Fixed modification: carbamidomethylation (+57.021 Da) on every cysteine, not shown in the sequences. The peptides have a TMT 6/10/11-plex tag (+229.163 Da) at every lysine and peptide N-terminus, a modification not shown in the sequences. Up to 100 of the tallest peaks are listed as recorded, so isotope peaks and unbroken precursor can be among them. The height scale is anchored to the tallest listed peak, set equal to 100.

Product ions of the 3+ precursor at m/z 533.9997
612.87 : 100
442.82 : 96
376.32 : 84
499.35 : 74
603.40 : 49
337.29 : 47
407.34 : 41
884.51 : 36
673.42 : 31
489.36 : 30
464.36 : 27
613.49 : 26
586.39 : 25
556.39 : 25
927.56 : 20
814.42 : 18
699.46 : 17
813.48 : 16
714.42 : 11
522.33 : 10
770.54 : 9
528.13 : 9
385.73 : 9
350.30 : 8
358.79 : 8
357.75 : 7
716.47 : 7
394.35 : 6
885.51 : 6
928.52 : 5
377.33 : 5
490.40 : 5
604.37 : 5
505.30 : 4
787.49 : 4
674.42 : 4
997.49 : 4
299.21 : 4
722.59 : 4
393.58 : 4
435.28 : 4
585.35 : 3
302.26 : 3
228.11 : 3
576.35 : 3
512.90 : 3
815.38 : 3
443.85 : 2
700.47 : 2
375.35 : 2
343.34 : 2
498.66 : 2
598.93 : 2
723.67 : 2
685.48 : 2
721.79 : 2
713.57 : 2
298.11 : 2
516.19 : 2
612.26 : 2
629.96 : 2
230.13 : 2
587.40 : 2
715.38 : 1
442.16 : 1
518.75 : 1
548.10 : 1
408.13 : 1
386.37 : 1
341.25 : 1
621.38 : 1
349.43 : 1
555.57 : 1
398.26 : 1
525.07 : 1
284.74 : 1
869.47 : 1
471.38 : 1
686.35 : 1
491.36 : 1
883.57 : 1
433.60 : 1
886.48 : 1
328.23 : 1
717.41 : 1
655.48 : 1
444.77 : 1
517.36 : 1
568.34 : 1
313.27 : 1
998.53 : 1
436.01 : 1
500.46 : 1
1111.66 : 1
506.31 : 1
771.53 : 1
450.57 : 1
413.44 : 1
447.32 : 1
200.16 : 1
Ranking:
* LNQEVALNLK, probability 99%
Molecular formula: C66[13C]8H128N16[15N]2O20
Calculated mass: 1598.9761 Da
Error: +0.7 ppm
Bond coverage: 8 of 9
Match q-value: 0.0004
Protein match: Protein ELYS (AHCTF1, Q8WYP5)
Taxon: Homo sapiens
Measured neutral mass: 1598.977 Da
Residues whose order the peaks leave open: N2-Q3
Annotated peaks: 302.26 [y_3++], 343.34 [b_1], 358.79 [y_4++], 376.32 [y_1], 377.33 [y_1 isotope], 385.73 [y_5-NH3++ or y_5-H2O++], 394.35 [y_5++], 407.34 [b_5++], 442.82 [b_6++], 489.36 [y_2], 499.35 [b_7++], 528.13 [prec-H2O+++], 556.39 [b_8++], 585.35 [b_3], 586.39 [y_3-NH3], 587.40 [y_3-NH3 isotope], 603.40 [y_3], 604.37 [y_3 isotope], 612.87 [b_9++], 699.46 [y_4-NH3], 700.47 [y_4-NH3 isotope], 714.42 [b_4], 715.38 [b_4 isotope], 716.47 [y_4], 717.41 [y_4 isotope], 770.54 [y_5-NH3], 771.53 [y_5-NH3 isotope], 787.49 [y_5], 813.48 [b_5], 884.51 [b_6], 885.51 [b_6 isotope]

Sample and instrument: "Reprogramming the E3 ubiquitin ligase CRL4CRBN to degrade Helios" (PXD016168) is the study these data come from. The origin of the sample is Homo sapiens. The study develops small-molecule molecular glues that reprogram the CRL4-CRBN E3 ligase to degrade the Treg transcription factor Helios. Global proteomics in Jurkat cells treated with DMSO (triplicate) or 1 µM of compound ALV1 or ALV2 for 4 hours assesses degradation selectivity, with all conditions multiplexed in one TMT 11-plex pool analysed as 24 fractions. Sample conditions: run type: fraction series; strain: Jurkat; material: cells; health: T-cell acute lymphoblastic leukemia cell line; time: 4 hours; tmt channels: vehicle (DMSO) x3, ALV1 1 µM, ALV2 1 µM; fraction: 2. Proteins were digested with trypsin. The spectra come from Orbitrap Fusion Lumos, and fragmentation was by CID. The fragment scans are low resolution (about ±0.5 m/z).